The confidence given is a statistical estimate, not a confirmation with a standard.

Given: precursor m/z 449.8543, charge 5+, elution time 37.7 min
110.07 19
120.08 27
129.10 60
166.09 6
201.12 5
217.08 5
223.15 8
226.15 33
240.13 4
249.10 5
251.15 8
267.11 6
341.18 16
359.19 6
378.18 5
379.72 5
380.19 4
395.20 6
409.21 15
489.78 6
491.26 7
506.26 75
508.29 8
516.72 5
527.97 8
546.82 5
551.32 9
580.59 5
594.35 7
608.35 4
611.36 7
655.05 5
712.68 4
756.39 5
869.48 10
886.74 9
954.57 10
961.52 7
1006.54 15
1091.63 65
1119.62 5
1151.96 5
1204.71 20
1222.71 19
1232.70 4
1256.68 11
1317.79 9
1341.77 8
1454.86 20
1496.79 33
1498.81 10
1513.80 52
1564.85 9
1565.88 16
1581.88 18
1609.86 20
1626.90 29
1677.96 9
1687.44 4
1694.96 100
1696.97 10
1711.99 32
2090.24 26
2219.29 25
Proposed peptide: KEHIIHLERNKDLLPKDF
How sure: 90%
Mods: none
Chemical formula: C102H165N29O28
Monoisotopic mass: 2244.2379 Da
Intensity explained: 34%
Bond coverage: 8 of 17
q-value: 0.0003
Source protein: ADAM metallopeptidase domain 9 (ADAM9, A0ABI0NXJ6)
Observed mass: 2244.235 Da
Annotated peaks:
y4	506.26
b12	1513.80
b12-NH3	1496.79
b13	1626.90
immonium F	120.08
b13-NH3	1609.86
immonium H	110.07
int(PKD)	341.18
y3	409.21
y14^2	869.48
b4	508.29
b4-NH3	491.26
b3	395.20
y1	166.09
b6^2	379.72
b3-NH3	378.18
b2-H2O	240.13
int(EHI)	380.19

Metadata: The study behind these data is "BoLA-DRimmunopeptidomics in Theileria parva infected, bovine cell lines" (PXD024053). Sample: Bos taurus. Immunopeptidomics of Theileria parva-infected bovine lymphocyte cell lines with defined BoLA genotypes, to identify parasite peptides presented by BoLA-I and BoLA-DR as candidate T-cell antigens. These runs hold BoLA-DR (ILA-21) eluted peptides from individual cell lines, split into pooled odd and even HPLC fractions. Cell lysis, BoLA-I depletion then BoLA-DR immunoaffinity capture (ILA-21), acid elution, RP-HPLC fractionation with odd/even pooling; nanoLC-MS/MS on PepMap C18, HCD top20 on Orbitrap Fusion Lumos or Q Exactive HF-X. Was there a digestion step? No, the peptides were measured without protease treatment.